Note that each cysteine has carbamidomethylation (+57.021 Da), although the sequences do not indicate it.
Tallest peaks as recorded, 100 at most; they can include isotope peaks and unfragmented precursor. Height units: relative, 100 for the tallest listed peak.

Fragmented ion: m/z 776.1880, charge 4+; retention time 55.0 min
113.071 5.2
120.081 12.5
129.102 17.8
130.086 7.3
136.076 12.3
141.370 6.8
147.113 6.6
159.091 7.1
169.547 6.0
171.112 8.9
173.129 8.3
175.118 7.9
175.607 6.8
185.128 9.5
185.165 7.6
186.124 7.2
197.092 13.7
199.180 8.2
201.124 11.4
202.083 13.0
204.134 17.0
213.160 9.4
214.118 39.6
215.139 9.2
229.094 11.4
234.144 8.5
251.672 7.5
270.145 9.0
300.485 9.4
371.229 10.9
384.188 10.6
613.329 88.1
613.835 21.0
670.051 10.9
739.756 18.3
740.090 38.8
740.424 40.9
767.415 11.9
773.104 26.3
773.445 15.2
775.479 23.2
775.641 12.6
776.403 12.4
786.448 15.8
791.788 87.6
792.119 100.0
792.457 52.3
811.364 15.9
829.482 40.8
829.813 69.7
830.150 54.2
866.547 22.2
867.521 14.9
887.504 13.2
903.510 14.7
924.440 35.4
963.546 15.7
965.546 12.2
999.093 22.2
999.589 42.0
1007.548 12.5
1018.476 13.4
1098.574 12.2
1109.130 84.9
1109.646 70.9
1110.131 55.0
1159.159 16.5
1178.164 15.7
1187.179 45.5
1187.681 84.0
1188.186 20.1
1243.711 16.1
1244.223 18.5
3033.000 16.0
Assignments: 147.113 = y1 | 204.134 = y2 | 903.510 = y9 | 999.093 = y19 2+ | 1109.130 = y21 2+ | 739.756 = y21 3+ | 1187.179 = y23 2+ | 791.788 = y23 3+ | 1243.711 = y24 2+ | 829.482 = y24 3+ | 963.546 = y28 3+ | 214.118 = b2 | 129.102 = y1-H2O | 130.086 = y1-NH3 | 1178.164 = y23-H2O 2+ | 197.092 = b2-NH3 | 186.124 = a2 | 371.229 = int. SLIG | 136.076 = Y immonium | 740.090 = y21 3+ iso1 | 740.424 = y21 3+ iso2 | 792.119 = y23 3+ iso1 | 792.457 = y23 3+ iso2 | 829.813 = y24 3+ iso1 | 830.150 = y24 3+ iso2 | 999.589 = y19 2+ iso1 | 1187.681 = y23 2+ iso1 | 1188.186 = y23 2+ iso2 | 1244.223 = y24 2+ iso1
Best candidate: VNN[Deamidated]SSLIGVGYTQTLRPGVKLTLSALVDGK 0.60 or VNNSSLIGVGYTQTLRPGVKLTLSALVDGK via the M+1 peak 0.30
The 1 Da shift has two readings: isotope or deamidation.
Protein match: Non-selective voltage-gated ion channel VDAC2 (VDAC2, P45880)
Species: Homo sapiens
Neutral mass: 3100.723 Da

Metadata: The sample was sourced from Homo sapiens. enzyme=trypsin. The data were collected using HCD fragmentation.